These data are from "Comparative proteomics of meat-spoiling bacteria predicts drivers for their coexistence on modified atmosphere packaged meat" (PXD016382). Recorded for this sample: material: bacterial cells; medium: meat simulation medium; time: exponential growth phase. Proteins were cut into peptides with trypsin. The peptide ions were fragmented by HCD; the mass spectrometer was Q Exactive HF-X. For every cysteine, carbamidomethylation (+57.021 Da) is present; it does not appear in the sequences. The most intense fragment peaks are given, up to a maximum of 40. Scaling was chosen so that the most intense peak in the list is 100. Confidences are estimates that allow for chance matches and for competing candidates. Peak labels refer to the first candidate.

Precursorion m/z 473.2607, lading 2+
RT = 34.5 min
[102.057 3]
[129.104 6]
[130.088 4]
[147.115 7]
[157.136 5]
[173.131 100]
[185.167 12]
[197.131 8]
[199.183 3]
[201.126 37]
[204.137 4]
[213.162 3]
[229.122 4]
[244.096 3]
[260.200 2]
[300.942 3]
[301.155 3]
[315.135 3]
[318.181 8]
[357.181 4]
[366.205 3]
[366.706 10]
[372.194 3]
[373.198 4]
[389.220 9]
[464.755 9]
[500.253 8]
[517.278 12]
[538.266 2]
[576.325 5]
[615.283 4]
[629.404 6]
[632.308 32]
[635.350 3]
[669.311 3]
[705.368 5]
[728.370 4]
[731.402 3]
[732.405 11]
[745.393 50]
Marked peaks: y1-H2O+ (129.10), y1-NH3+ (130.09), y1+ (147.12), a2+ (173.13), b2+ (201.13), y2+ (204.14), internal LD (229.12), internal DQ (244.10), y3-NH3+ (301.16), internal DQA (315.14), y3+ (318.18), internal LDQ (357.18), y4-NH3+ (372.19), y7++ (373.20), y4+ (389.22), y5-NH3+ (500.25), y5+ (517.28), y6-NH3+ (615.28), y6+ (632.31), y7-NH3+ (728.37), y7+ (745.39)
Best candidate: SLLDQANGK, 99%
Mods: none | Molecular formula: C39H68N12O15 | Error: +14.9 ppm | Matched intensity: 76% | Backbone bonds with an ion: 7 of 8 | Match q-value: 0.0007 | From protein: Phosphoglycerate kinase (pgk, A0AAW9JT32) | Species: Carnobacterium maltaromaticum | Precursor neutral mass: 944.507 Da | Residues whose order the peaks leave open: S1-L2